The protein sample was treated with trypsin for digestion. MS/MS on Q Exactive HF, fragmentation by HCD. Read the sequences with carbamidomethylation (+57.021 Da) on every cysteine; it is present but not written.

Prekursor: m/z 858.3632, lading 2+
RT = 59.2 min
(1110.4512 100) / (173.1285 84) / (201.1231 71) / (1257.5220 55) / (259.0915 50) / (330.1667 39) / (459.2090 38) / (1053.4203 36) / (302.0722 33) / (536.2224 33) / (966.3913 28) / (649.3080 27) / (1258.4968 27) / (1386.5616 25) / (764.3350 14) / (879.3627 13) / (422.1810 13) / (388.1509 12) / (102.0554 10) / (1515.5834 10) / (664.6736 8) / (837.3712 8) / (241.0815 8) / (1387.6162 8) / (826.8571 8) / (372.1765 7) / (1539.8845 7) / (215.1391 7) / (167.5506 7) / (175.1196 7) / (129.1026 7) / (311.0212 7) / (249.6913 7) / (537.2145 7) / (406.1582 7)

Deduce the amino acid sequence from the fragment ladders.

From precursor m/z 858.3632 and charge 2+, the neutral mass comes to 1714.712 Da.

Starting from water plus a proton (19.018), the y series reads from the C-terminus:
y1 175.1196: +156.1018 = R
y3 422.1810: +247.0614 = possibly C(+57.02) + S (order not shown)
y4 536.2224: +114.0414 = N
y5 649.3080: +113.0856 = L/I
y6 764.3350: +115.0270 = D
y7 879.3627: +115.0277 = D
y8 966.3913: +87.0286 = S
y9 1053.4203: +87.0290 = S
y10 1110.4512: +57.0309 = G
y11 1257.5220: +147.0708 = F
y12 1386.5616: +129.0396 = E
Gap between the last y ion and the whole peptide (MH+): 329.16 = a gap (residues unknown)

Take a proton (1.007) as the start and read the b series from the N-terminus:
b2 201.1231: +200.1158 = possibly L/I + S, or T + V (order not shown)
b3 330.1667: +129.0436 = E
b4 459.2090: +129.0423 = E
b? 837.3712: +378.1622 = a gap (residues unknown)

Putting the steps together: (200.1158 Da)EEFGSSDDLN(247.0614 Da)R. This is not a full sequence. I and L are not distinguished.

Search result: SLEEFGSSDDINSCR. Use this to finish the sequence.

200.1158 Da is SL, whose residues add up to 200.116.
247.0614 Da is SC[Carbamidomethyl], whose residues add up to 247.063.
Its calculated mass is 1714.710 Da, and the precursor gives 1714.712.

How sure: 0.99
Fragment assignments: 102.0554 is immonium E, 173.1285 is a2, 175.1196 is y1, 201.1231 is b2, 241.0815 is internal EE-18, 259.0915 is internal EE, 330.1667 is b3, 372.1765 is internal LEE, 388.1509 is internal EEF-18, 406.1582 is internal EEF, 422.1810 is y3, 459.2090 is b4, 536.2224 is y4, 649.3080 is y5, 764.3350 is y6, 837.3712 is b8, 879.3627 is y7, 966.3913 is y8, 1053.4203 is y9, 1110.4512 is y10, 1257.5220 is y11, 1386.5616 is y12, 1515.5834 is y13